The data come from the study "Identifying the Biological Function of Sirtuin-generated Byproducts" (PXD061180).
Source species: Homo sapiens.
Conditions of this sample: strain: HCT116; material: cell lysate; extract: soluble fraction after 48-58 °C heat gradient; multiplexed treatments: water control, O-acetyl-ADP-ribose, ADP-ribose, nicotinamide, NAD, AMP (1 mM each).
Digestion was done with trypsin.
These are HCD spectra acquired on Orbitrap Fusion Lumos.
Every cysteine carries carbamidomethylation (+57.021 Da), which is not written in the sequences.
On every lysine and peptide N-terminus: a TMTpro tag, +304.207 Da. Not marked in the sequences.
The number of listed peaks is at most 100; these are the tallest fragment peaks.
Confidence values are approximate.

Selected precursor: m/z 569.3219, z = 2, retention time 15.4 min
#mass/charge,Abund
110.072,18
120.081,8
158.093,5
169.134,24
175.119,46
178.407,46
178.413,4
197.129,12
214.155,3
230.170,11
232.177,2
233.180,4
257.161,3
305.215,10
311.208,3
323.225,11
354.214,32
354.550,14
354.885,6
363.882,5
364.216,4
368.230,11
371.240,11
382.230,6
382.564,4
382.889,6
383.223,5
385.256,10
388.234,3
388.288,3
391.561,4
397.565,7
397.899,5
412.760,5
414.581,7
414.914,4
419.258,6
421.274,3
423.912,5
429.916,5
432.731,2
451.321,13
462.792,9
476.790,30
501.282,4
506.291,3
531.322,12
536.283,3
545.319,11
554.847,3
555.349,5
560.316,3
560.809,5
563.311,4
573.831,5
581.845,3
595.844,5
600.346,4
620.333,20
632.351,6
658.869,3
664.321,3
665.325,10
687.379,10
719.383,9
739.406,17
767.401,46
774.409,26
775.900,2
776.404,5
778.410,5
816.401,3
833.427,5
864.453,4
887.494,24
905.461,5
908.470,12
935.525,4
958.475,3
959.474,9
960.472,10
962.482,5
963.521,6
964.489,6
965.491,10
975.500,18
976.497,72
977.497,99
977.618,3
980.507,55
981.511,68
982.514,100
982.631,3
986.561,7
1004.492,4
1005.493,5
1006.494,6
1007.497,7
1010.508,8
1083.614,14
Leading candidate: NSGGFPVR, 99%
Modifications: only the fixed ones | Chemical formula: C44[13C]7H81N13[15N]2O14 | Precursor error: +2.6 ppm | Matched intensity: 20% | Organism: Homo sapiens | Precursor neutral mass: 1136.629 Da | Residues the ladder does not order: none
Peak identities:
120.081  F immonium
158.093  y1-NH3
175.119  y1
257.161  y2-NH3
305.215  cleaved tag
354.214  y3-NH3
371.240  y3
419.258  b1
501.282  y4-NH3
506.291  b2
560.316  p-H2O++
560.809  p-NH3++
563.311  b3
620.333  b4
632.351  y6
719.383  y7
739.406  a5
767.401  b5
864.453  b6
935.525  a7
963.521  b7